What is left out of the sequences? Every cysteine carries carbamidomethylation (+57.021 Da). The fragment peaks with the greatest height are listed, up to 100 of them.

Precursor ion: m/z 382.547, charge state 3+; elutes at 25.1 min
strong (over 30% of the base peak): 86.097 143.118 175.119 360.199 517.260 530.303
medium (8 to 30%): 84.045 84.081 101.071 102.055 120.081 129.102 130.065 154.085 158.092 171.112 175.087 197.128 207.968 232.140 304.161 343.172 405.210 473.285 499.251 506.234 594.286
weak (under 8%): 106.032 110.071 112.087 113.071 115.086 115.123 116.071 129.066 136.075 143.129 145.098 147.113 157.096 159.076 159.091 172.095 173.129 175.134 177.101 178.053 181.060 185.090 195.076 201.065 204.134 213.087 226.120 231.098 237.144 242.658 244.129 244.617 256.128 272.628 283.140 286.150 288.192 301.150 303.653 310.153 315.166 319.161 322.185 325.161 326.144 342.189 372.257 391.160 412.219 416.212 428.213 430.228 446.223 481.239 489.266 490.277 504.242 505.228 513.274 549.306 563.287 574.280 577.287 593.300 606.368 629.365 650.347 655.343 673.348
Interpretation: DKTTAVGLQGR - 99%
Marked peaks: imm. Q-NH3 at 84.045 | imm. K-NH3 at 84.081 | imm. L/I at 86.097 | imm. Q at 101.071 | imm. R-NH3 at 112.087 | int VG-CO at 129.102 | int AV-CO at 143.118 | int VG at 157.096 | y1-NH3 at 158.092 | int AV at 171.112 | y1 at 175.119 | b2-H2O at 226.120 | y2 at 232.140 | y4++ at 237.144 | b2 at 244.129 | y3-H2O at 342.189 | y3-NH3 at 343.172 | y3 at 360.199 | b4-H2O at 428.213 | b4 at 446.223 | y4 at 473.285 | a5 at 489.266 | b5-H2O at 499.251 | y5-NH3 at 513.274 | b5 at 517.260 | y5 at 530.303 | y6 at 629.365 | b7-H2O at 655.343 | b7 at 673.348

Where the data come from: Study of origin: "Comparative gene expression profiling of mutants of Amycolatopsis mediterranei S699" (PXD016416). The specimen is from Amycolatopsis mediterranei S699. Sample details: material: cells. The peptides come from proteins digested with trypsin. Analysis was carried out on Q Exactive.